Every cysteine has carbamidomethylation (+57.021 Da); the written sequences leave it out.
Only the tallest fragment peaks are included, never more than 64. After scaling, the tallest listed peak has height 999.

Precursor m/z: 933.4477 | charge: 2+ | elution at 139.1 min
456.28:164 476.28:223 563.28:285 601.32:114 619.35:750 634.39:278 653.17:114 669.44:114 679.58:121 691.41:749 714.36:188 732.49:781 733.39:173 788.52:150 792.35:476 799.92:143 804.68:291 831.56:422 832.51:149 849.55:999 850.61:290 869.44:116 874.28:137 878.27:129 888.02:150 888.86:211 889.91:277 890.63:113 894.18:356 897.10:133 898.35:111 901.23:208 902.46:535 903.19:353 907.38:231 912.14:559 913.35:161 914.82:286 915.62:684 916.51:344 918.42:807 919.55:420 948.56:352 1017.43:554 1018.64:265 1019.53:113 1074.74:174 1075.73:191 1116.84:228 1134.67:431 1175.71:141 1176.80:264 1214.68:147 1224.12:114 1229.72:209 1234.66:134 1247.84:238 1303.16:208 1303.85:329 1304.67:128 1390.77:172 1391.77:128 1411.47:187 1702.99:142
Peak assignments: 476.28 is y4, 563.28 is y5, 634.39 is y6, 691.41 is y7, 792.35 is y8, 849.55 is y9, 948.56 is y10, 1134.67 is y11, 1247.84 is y12, 456.28 is b5, 619.35 is b6, 732.49 is b7, 918.42 is b8, 1017.43 is b9, 1074.74 is b10, 1175.71 is b11, 1303.85 is b13, 1390.77 is b14, 1229.72 is y12-H2O, 601.32 is b6-H2O, 714.36 is b7-H2O, 1214.68 is b12-H2O, 890.63 is a8, 733.39 is b7 iso1, 850.61 is y9 iso1, 919.55 is b8 iso1, 1304.67 is b13 iso1, 1391.77 is b14 iso1
Best candidate: (+27.99)-TPSAAYLWVGTGASEAEK 85%
PTMs: formylation on the N-terminus; Matched intensity: 54%; Bonds covered: 10 of 17; Protein match: Gelsolin (GSN, P06396); Position in protein: 598-615; Organism: Homo sapiens; Measured neutral mass: 1864.881 Da; Residues whose order the peaks leave open: T1-A5, E15-K18

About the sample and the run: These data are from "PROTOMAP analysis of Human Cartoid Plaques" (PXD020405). Sample species: Homo sapiens. Experimental condition: material: carotid atherosclerotic plaque tissue; clinical group: carotid atherosclerosis; method: SDS-PAGE in-gel tryptic digest, label-free LC-MS/MS; fraction: gel band 6. The protein sample was treated with trypsin for digestion. Fragmentation | CID. MS2 resolution: low (0.5 m/z tolerance).